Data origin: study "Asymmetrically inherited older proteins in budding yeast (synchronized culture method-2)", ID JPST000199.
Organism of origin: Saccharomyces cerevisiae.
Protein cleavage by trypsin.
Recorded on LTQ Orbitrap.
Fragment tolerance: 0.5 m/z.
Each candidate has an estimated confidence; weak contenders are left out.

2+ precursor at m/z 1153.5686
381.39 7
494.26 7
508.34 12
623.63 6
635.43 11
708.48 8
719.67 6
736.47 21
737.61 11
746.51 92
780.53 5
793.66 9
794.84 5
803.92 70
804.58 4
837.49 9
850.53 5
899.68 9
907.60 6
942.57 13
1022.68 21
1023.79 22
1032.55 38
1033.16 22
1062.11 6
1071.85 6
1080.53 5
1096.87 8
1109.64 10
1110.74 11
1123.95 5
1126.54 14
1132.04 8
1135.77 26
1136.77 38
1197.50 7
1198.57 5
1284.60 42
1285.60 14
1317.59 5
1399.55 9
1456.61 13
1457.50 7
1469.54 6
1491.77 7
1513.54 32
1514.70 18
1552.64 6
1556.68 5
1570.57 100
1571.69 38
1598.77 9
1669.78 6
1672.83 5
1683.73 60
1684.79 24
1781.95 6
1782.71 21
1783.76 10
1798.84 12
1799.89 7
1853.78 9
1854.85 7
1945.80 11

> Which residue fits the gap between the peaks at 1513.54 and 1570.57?
The step is 57.03; glycine (G) has residue mass 57.02 and matches it.

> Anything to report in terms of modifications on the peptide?
Yes, it carries carbamidomethylation on C14.

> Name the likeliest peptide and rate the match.
NKPLAVIGGGDSAC[Carbamidomethyl]EEAEFLTK
Match confidence: secure

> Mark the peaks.
1570.57: y15+
1683.73: y16+
1284.60: y11+
1571.69: y15+ iso1
1032.55: y20++
1513.54: y14+
1684.79: y16+ iso1
1022.68: b11+
736.47: b7+
1782.71: y17+
1514.70: y14+ iso1
1285.60: y11+ iso1
1126.54: y9+
1456.61: y13+
1798.84: b18+
508.34: y4+
737.61: b7+ iso1
1945.80: b19+
1783.76: y17+ iso1
1109.64: b12+
1853.78: y18+
1399.55: y12+
837.49: y7+
793.66: b8+
1598.77: b16+
708.48: y6+ or a7+
1197.50: y10+
1854.85: y18+ iso1
1457.50: y13+ iso1
1799.89: b18+ iso1
1552.64: y15-H2O+
907.60: b10+
1669.78: b17+
794.84: b8+ iso1
1198.57: y10+ iso1
850.53: b9+
1080.53: b21++